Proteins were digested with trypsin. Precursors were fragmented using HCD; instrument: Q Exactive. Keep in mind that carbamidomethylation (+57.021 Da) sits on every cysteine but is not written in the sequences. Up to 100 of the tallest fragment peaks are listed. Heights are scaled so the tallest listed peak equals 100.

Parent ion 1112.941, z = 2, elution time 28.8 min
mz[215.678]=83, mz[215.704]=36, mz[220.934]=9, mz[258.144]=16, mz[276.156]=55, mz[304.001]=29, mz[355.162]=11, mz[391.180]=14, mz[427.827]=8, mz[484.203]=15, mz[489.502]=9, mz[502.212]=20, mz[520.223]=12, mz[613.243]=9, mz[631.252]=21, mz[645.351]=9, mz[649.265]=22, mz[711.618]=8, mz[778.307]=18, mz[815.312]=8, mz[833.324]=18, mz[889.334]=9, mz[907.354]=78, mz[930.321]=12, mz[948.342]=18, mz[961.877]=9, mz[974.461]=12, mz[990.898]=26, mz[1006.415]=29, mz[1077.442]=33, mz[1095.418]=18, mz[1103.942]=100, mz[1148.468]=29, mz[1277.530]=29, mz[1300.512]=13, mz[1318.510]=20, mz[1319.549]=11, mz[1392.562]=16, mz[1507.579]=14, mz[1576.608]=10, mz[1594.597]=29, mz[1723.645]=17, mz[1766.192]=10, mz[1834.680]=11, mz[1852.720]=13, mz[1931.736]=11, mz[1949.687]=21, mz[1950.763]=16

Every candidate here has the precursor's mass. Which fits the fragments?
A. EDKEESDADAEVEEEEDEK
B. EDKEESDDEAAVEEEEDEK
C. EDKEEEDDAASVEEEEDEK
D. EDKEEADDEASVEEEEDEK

B, EDKEESDDEAAVEEEEDEK.

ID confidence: high
Explained peaks:
y2-H2O: 258.144
y2: 276.156
b3-H2O: 355.162
y3: 391.180
b4-H2O: 484.203
b4: 502.212
y4: 520.223
b5-H2O: 613.243
b5: 631.252
y5: 649.265
y6: 778.307
b7-H2O: 815.312
b7: 833.324
y7-H2O: 889.334
y7: 907.354
b8-H2O: 930.321
b8: 948.342
y17^2+: 990.898
y8: 1006.415
y9: 1077.442
parent-H2O^2+: 1103.942
y10: 1148.468
y11: 1277.530
b12-H2O: 1300.512
b12: 1318.510
y12: 1392.562
y13: 1507.579
b14: 1576.608
y14: 1594.597
y15: 1723.645
b16: 1834.680
y16: 1852.720
b17-H2O: 1931.736
b17: 1949.687